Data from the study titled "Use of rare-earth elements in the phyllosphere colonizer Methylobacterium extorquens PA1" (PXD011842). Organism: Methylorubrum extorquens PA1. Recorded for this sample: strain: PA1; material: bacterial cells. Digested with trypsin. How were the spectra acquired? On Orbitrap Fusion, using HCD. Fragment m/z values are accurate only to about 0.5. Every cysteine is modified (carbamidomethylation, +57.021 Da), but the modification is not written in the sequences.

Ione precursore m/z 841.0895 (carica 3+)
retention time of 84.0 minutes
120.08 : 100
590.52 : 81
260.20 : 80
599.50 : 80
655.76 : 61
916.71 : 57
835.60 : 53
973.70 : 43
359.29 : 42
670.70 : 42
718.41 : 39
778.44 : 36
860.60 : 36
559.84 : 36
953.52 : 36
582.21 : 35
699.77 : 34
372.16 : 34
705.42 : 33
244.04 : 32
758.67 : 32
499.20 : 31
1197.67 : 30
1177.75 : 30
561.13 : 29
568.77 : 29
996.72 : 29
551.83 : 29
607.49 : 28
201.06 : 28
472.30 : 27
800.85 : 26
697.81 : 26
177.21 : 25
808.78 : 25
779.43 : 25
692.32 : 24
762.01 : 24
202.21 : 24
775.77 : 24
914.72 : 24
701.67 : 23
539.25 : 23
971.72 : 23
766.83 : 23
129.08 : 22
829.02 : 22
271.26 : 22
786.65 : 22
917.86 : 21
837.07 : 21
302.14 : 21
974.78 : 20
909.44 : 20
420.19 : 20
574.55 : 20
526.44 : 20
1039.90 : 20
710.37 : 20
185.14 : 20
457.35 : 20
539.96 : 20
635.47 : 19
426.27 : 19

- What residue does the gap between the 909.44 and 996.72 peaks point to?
  Gap 87.28: serine (S), residue mass 87.03.

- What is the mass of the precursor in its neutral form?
  Using (m/z − 1.00728) × 3, the mass is 2520.247 Da.

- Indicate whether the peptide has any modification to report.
  Modifications to report: none.

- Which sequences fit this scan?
  DGAQLGHVMSNSFGFGGTNATLVLK - 99%

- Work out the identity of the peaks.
  y2 +LK 260.20
y3 +V 359.29
y4 +L 472.30
y7 +NAT 758.67
y9 +GT 916.71
y10 +G 973.70
y11++ +F 561.13
y12 +G 1177.75
b3 +DGA 244.04
b4 +Q 372.16
b8 778.44
b9 +M 909.44
b10 +S 996.72
b10++ 499.20
b12 +NS 1197.67
b12++ 599.50
b14++ +FG 701.67
y1-H2O 129.08
b12-H2O++ 590.52
a5 457.35
immonium F 120.08
y9 13C 917.86
y10 13C 974.78

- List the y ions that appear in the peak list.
  y2, y3, y4, y7, y9, y10, y11 and y12.

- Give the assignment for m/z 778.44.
  mz=778.44; ion=b8; description=the first 8 residues (DGAQLGHV), charge 1+